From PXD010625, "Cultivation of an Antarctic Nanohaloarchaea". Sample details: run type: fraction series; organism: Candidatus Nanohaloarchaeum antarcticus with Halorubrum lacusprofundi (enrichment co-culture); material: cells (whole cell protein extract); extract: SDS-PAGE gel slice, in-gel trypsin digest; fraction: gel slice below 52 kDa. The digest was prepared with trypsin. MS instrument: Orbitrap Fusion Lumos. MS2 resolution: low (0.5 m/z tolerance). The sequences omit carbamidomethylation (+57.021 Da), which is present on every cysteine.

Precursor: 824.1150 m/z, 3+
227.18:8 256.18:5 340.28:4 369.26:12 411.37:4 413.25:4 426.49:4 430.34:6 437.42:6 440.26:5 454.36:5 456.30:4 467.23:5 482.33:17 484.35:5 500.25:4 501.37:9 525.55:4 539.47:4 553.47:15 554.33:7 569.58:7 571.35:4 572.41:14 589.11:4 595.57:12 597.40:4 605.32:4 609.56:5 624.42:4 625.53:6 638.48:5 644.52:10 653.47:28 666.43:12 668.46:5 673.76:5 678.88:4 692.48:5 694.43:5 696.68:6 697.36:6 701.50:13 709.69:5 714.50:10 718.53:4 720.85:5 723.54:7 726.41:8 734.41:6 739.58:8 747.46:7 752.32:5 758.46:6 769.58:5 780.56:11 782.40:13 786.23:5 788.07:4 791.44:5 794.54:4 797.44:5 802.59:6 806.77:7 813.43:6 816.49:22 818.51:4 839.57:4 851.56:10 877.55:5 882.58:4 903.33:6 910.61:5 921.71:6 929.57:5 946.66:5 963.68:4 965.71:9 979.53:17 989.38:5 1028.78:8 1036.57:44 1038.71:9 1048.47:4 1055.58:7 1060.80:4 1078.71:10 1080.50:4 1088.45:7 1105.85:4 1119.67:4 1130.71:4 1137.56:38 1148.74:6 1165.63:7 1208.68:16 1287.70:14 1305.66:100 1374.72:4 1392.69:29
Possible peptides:
* LLIAALAGGANLSPATGYDEAAAALR | 99%
Modified residues: none; Monoisotopic mass: 2469.3227 Da; Bonds covered: 21 of 25; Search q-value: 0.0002; Measured neutral mass: 2469.323 Da; Residues the ladder does not order: A23-R26
Explained peaks:
430.34: y4
501.37: y5 +A
572.41: y6 +A
701.50: y7 +E
816.49: y8 +D
979.53: y9 +Y
1036.57: y10 +G
1137.56: y11 +T
1208.68: y12 +A
1305.66: y13 +P
653.47: y13(2+)
1392.69: y14 +S
227.18: b2 +LL
340.28: b3 +I
411.37: b4 +A
482.33: b5 +A
595.57: b6 +L
666.43: b7 +A
723.54: b8 +G
780.56: b9 +G
851.56: b10 +A
965.71: b11 +N
1078.71: b12 +L
413.25: y4-NH3
484.35: y5-NH3
1287.70: y13-H2O
644.52: y13-H2O(2+)